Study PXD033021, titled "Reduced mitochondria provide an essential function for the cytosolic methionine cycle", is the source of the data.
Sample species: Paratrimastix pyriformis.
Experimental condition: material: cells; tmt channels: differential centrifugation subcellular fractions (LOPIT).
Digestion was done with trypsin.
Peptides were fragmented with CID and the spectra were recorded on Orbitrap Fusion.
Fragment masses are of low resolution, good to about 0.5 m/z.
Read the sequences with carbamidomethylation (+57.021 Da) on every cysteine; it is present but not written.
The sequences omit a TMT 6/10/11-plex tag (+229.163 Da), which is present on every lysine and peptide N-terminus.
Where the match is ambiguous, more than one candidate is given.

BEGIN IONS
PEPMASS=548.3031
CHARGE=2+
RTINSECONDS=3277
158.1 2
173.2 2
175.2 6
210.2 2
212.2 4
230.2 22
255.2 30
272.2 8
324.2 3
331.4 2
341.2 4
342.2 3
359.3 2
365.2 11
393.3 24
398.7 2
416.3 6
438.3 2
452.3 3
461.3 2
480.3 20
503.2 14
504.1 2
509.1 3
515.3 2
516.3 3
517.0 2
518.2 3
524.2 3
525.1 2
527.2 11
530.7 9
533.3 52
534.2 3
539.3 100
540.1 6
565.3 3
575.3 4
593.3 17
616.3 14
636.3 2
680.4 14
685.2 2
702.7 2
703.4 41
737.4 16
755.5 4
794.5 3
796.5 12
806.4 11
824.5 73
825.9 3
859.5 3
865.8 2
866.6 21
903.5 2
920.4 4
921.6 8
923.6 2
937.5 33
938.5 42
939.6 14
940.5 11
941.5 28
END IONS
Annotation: 175.2 is y1 +R | 272.2 is y2 +P | 359.3 is y3 +S | 416.3 is y4 +G | 503.2 is y5 +S | 616.3 is y6 +I | 703.4 is y7 +S | 393.3 is b1 +Y | 480.3 is b2 +S | 593.3 is b3 +I | 680.4 is b4 +S | 737.4 is b5 +G | 824.5 is b6 +S | 921.6 is b7 +P | 158.1 is y1-NH3 | 255.2 is y2-NH3 | 341.2 is y3-H2O | 575.3 is b3-H2O | 806.4 is b6-H2O | 903.5 is b7-H2O | 365.2 is a1 | 452.3 is a2 | 565.3 is a3 | 796.5 is a6 | 539.3 is precursor-H2O 2+ | 504.1 is y5 isotope
Assignment: YSISGSPR
Posterior probability: 0.99
Modified residues: only the fixed ones; Calculated mass: 1094.5923 Da; Precursor error: -0.6 ppm; Matched intensity: 58%; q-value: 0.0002; From protein: Uncharacterized protein (PAPYR_5575, A0ABQ8UHA3); Location: 107-114; Organism: Paratrimastix pyriformis; Order not fixed by the main ion series: none